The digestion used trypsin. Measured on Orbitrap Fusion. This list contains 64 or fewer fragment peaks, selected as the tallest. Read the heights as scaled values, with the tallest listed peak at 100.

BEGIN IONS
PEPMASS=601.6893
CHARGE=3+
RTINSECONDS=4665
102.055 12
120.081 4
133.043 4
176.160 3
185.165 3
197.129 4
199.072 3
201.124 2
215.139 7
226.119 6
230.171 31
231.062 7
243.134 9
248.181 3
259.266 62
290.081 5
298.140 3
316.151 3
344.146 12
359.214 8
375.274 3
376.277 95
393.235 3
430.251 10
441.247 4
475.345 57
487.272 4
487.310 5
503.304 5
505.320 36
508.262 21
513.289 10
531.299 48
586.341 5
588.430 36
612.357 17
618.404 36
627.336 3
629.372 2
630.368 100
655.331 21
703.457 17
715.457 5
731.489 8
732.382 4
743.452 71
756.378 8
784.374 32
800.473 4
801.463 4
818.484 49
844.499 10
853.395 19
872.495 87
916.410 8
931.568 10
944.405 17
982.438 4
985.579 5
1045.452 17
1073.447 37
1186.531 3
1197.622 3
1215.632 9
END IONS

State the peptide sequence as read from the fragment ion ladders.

For precursor m/z 601.6893 and charge 3+: neutral mass 1802.046 Da.

The y ladder begins at 19.018 (water plus a proton) and is read from the C-terminus:
y1 376.277: +357.259 = K(+229.16)
y2 475.345: +99.068 = V
y3 588.430: +113.085 = L/I
y4 703.457: +115.027 = D
y5 818.484: +115.027 = possibly D
y6 931.568: +113.084 = L/I
Taking the last y ion from MH+ leaves 871.49 = a gap (residues unknown)

b ladder as read from the N-terminus, with a proton (1.007) as the base:
b1 359.214: +358.207 = E with the terminal +229.16
b2 430.251: +71.037 = A
b3 531.299: +101.048 = T
b4 630.368: +99.069 = V
b5 743.452: +113.084 = L/I
b6 872.495: +129.043 = E
b7 985.579: +113.084 = L/I
b9 1215.632: +230.053 = possibly D + D
Last b ion to whole peptide (MH+, less water): 569.41 = a gap (residues unknown)

Together the steps give [TMT6plex]-EATVLEL{115.027}DLVK[TMT6plex], with each open stretch written as its mass. Each L may be isoleucine.

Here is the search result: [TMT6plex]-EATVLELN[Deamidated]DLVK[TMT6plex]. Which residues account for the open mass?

115.027: N[Deamidated], 115.027 by calculation
The whole peptide comes to 1802.044 Da, against 1802.046 measured.

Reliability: almost certain, 99%
Peak identities: {"102.06": "imm. E", "201.12": "int TV", "215.14": "int LE-CO", "230.17": "cleaved tag", "231.06": "int N[Deamidated]D", "243.13": "int LE", "344.15": "int LN[Deamidated]D", "359.21": "b1", "376.28": "y1", "430.25": "b2", "475.35": "y2", "503.30": "a3", "513.29": "b3-H2O", "531.30": "b3", "588.43": "y3", "612.36": "b4-H2O", "630.37": "b4", "703.46": "y4", "715.46": "a5", "743.45": "b5", "800.47": "y5-H2O", "801.46": "y5-NH3", "818.48": "y5", "844.50": "a6", "872.50": "b6", "931.57": "y6", "985.58": "b7", "1197.62": "b9-H2O", "1215.63": "b9"}